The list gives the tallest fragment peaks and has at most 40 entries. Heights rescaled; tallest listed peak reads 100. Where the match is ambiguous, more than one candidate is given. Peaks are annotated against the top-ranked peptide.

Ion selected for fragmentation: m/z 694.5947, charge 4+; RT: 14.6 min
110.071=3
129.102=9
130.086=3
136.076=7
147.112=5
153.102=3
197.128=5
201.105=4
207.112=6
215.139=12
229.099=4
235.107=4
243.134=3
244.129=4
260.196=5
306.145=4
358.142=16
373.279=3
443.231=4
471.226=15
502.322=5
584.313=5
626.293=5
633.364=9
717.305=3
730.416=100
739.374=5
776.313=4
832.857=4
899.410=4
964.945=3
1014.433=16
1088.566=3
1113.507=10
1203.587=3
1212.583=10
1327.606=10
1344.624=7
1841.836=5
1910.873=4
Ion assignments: y(1) +K (147.112) | y(2) +L (260.196) | y(3) +I (373.279) | y(4) +E (502.322) | y(5) +M (633.364) | y(6) +P (730.416) | y(10) (1088.566) | y(11) +D (1203.587) | b(2) +EL (243.134) | y(1)-H2O (129.102) | y(1)-NH3 (130.086) | b(5)-H2O (626.293) | b(6)-H2O (739.374) | b(7)-H2O (899.410) | b(8)-H2O (1014.433) | b(9)-H2O (1113.507) | b(11)-H2O (1327.606) | b(16)-H2O (1841.836) | b(17)-H2O^2 (964.945) | a(2) (215.139) | VP internal (197.128) | PM-CO internal (201.105) | PM internal (229.099) | DK internal (244.129) | PME internal (358.142) | PMEI internal (471.226) | PMEIL internal (584.313) | immonium H (110.071) | immonium Y (136.076)
Proposed peptide: ELYTHLC(cam)DVVDKVDGDSVPMEILK, probability 90%
Modifications: carbamidomethylation on C7 | Elemental formula: C121H195N29O41S2 | Matched intensity: 84% | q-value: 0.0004 | Precursor neutral mass: 2774.350 Da

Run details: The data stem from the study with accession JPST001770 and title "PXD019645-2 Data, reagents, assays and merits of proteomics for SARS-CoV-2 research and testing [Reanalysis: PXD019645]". Digestion: trypsin. The mass spectrometer was Orbitrap Fusion Lumos.